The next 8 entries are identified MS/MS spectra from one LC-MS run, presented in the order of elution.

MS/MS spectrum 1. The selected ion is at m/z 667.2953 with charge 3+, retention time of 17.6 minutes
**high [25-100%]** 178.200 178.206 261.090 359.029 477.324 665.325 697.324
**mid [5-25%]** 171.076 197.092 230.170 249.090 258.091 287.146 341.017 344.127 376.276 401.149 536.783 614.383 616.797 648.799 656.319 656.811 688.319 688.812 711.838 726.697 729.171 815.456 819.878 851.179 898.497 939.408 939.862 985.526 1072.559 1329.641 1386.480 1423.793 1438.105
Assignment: (+42.01)-AM(+15.99)TGSTPC(+57.02)SSM(+15.99)SNHTK(+229.16)
Match confidence: 99%
Competing matches: none close
Annotation: 197.09 b2-CH4SO | 230.17 cleaved tag | 261.09 b2 | 344.13 b3-H2O | 376.28 y1 | 401.15 b4-H2O | 477.32 y2 | 614.38 y3 | 616.80 y9-CH4SO 2+ | 648.80 y9 2+ | 665.33 y10-CH4SO 2+ | 688.32 y10-H2O 2+ | 688.81 y10-NH3 2+ | 697.32 y10 2+ | 815.46 y5 | 819.88 y13 2+ | 898.50 y6-CH4SO | 985.53 y7-CH4SO | 1072.56 y8-CH4SO | 1329.64 y10-CH4SO

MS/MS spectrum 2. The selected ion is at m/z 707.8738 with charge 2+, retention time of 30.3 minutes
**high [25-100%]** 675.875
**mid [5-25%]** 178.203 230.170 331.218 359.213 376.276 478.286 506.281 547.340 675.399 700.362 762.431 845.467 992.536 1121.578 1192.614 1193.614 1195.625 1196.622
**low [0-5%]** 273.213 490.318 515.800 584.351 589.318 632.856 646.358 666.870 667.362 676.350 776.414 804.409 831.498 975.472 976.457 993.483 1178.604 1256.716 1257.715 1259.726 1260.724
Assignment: (+229.16)-EFM(+15.99)SQGNK(+229.16)
Match confidence: 99%
Competing matches: none close
Annotation: 230.17 cleaved tag | 331.22 a1 | 359.21 b1 | 376.28 y1 | 478.29 a2 | 490.32 y2 | 506.28 b2 | 547.34 y3 | 589.32 b3-CH4SO | 675.40 y4 | 675.88 parent-CH4SO 2+ | 676.35 b4-CH4SO | 762.43 y5 | 804.41 b5-CH4SO | 845.47 y6-CH4SO | 975.47 b7-CH4SO | 992.54 y7-CH4SO

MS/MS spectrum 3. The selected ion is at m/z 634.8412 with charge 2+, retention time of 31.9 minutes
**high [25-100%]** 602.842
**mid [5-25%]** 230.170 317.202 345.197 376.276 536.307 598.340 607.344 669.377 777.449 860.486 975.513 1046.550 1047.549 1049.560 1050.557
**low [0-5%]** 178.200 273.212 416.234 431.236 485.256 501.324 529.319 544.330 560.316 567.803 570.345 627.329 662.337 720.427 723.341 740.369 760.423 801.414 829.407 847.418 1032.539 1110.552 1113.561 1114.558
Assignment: (+229.16)-DM(+15.99)GLAC(+57.02)K(+229.16)
Match confidence: 99%
Competing matches: none close
Annotation: 230.17 cleaved tag | 317.20 a1 | 345.20 b1 | 376.28 y1 | 485.26 b3-CH4SO | 536.31 y2 | 598.34 b4-CH4SO | 602.84 parent-CH4SO 2+ | 607.34 y3 | 662.34 b4 | 669.38 b5-CH4SO | 720.43 y4 | 760.42 y5-NH3 | 777.45 y5 | 829.41 b6-CH4SO | 860.49 y6-CH4SO

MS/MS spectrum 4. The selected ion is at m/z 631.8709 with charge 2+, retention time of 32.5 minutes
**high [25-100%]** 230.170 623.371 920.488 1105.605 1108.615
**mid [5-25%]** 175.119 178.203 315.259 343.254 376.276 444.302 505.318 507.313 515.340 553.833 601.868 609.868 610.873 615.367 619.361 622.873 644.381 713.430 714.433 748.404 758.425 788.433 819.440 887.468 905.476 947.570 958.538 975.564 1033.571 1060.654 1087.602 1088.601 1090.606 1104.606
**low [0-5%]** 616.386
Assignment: (+229.16)-LTAENEK(+229.16)
Match confidence: 99%
Competing matches: none close
Annotation: 230.17 cleaved tag | 315.26 a1 | 343.25 b1 | 376.28 y1 | 444.30 b2 | 505.32 y2 | 515.34 b3 | 616.39 a4 | 619.36 y3 | 644.38 b4 | 748.40 y4 | 758.43 b5 | 819.44 y5 | 887.47 b6 | 920.49 y6

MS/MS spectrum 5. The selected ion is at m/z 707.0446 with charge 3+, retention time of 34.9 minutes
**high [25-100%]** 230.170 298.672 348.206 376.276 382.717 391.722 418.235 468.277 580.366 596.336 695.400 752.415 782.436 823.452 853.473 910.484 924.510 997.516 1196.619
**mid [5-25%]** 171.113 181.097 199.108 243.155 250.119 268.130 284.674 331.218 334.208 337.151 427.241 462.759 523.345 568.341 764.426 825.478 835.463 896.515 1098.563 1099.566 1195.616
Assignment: (+229.16)-THQVSAAPTSSAGDGFK(+229.16)
Match confidence: 99%
Competing matches: none close
Annotation: 171.11 int. PT-CO | 181.10 int. PT-H2O | 199.11 int. PT | 230.17 cleaved tag | 298.67 b3 2+ | 331.22 b1 | 348.21 b4 2+ | 376.28 y1 | 382.72 b5-H2O 2+ | 391.72 b5 2+ | 418.24 b6-H2O 2+ | 427.24 b6 2+ | 462.76 b7 2+ | 468.28 b2 | 523.35 y2 | 568.34 a3 | 580.37 y3 | 596.34 b3 | 695.40 b4 | 752.42 y5 | 764.43 b5-H2O | 782.44 b5 | 823.45 y6 | 825.48 a6 | 835.46 b6-H2O | 853.47 b6 | 896.52 a7 | 910.48 y7 | 924.51 b7 | 997.52 y8 | 1098.56 y9 | 1099.57 y9 13C | 1195.62 y10 | 1196.62 y10 13C

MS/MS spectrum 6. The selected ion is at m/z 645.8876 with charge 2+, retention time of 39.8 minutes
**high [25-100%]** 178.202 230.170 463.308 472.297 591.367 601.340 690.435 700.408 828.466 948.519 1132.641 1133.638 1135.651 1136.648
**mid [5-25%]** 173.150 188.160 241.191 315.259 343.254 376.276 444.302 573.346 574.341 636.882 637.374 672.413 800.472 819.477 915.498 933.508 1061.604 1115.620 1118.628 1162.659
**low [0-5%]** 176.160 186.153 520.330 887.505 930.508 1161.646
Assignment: (+229.16)-LEEVQSK(+229.16)
Match confidence: 99%
Competing matches: none close
Annotation: 230.17 cleaved tag | 315.26 a1 | 343.25 b1 | 376.28 y1 | 444.30 a2 | 463.31 y2 | 472.30 b2 | 573.35 a3 | 574.34 y3-NH3 | 591.37 y3 | 601.34 b3 | 636.88 parent-H2O 2+ | 637.37 parent-NH3 2+ | 672.41 a4 | 690.44 y4 | 700.41 b4 | 800.47 a5 | 819.48 y5 | 828.47 b5 | 887.51 a6 | 915.50 b6 | 930.51 y6-H2O | 948.52 y6

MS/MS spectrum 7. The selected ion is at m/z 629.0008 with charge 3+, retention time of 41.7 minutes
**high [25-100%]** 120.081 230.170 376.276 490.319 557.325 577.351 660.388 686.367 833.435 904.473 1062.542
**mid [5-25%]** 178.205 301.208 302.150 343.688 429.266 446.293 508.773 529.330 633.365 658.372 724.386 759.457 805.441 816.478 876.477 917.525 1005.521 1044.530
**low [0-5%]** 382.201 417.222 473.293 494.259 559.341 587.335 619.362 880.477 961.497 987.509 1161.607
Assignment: (+229.16)-AQQEFATGVM(+15.99)SNK(+229.16)
Match confidence: 99%
Competing matches: none close
Annotation: 120.08 immonium F | 230.17 cleaved tag | 301.21 b1 | 376.28 y1 | 429.27 b2 | 473.29 y2-NH3 | 490.32 y2 | 529.33 a3 | 557.33 b3 | 559.34 y3-H2O | 577.35 y3 | 658.37 a4 | 660.39 y4-CH4SO | 686.37 b4 | 724.39 y4 | 759.46 y5-CH4SO | 805.44 y5-H2O | 816.48 y6-CH4SO | 833.44 b5 | 876.48 a6 | 880.48 y6 | 904.47 b6 | 917.53 y7-CH4SO | 987.51 b7-H2O | 1005.52 b7 | 1044.53 b8-H2O | 1062.54 b8 | 1161.61 b9

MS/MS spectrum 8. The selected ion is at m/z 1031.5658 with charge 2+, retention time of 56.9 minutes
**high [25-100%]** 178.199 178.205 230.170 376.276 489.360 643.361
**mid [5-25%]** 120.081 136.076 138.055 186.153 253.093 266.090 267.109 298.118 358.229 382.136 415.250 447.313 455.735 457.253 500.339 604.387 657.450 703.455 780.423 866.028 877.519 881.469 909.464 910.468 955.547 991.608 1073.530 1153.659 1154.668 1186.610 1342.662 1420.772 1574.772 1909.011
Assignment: (+229.16)-QGIDHEYLSSVDLK(+229.16)
Match confidence: 99%
Competing matches: none close
Annotation: 136.08 immonium Y | 230.17 cleaved tag | 358.23 b1 | 376.28 y1 | 382.14 int. DHE | 415.25 b2 | 489.36 y2 | 500.34 a3 | 604.39 y3 | 643.36 b4 | 703.46 y4 | 780.42 b5 | 877.52 y6 | 881.47 a6 | 909.46 b6 | 910.47 b6 13C | 1153.66 y8

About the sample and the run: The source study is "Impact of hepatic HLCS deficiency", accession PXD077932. Sample from Mus musculus. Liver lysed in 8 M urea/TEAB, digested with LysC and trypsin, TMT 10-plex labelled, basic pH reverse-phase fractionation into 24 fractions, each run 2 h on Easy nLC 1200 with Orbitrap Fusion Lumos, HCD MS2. The sample: run type: fraction series; material: liver; genotype: Hlcs floxed; time: 24 h fasted; tmt mix: eGFP-injected control and iCre-injected Hlcs liver knockout; fraction: 13. Cleavage enzyme: trypsin. The fragmentation method was HCD, and the measurements were made on Orbitrap Fusion Lumos.